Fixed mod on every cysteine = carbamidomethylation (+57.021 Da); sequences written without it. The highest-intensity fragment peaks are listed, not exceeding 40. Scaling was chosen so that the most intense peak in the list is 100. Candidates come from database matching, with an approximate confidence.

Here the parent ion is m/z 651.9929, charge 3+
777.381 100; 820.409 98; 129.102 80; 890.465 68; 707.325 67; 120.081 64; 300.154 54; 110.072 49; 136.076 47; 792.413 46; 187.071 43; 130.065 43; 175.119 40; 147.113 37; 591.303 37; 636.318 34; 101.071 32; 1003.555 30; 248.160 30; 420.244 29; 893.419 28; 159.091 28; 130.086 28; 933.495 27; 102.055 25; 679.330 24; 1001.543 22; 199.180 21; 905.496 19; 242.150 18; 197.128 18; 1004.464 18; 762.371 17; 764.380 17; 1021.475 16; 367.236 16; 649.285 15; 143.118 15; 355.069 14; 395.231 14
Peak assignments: 147.113 -> y1 +K | 248.160 -> y2 +T | 420.244 -> y4 +TA | 636.318 -> y6 +SE | 764.380 -> y7 +Q | 893.419 -> y8 +E | 1021.475 -> y9 +Q | 707.325 -> b5 | 820.409 -> b6 +L | 933.495 -> b7 +L | 129.102 -> y1-18 | 130.086 -> y1-17 | 679.330 -> a5 | 792.413 -> a6 | 905.496 -> a7 | 101.071 -> imm Q | 102.055 -> imm E | 136.076 -> imm Y | 159.091 -> imm W
Putative peptide: NRYSWLLQEQSETATK 99%
Modifications: none
Chemical formula: C85H132N24O29
Calculated monoisotopic mass: 1952.9592 Da
Backbone bonds with an ion: 9 of 15
Protein match: Interferon-induced GTP-binding protein Mx2 (MX2, P20592)
Location: 673-688
Precursor neutral mass: 1952.957 Da
Order taken from the database: N1-W5, S11-E12, T13-A14
Probable co-eluting peptide: EGLLLWCQRK, 2+, precursor 651.85. Ions: 187.071 -> b2 | 300.154 -> b3 | 591.303 -> y4 | 777.381 -> y5 | 890.465 -> y6 | 1003.555 -> y7

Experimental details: Biological source: Homo sapiens. Conditions of this sample: material: peripheral blood mononuclear cells; treatment: untreated control; extract: nuclear proteins; method: Q Exactive LC-MS/MS. The proteins underwent trypsin digestion. Fragmentation method: HCD.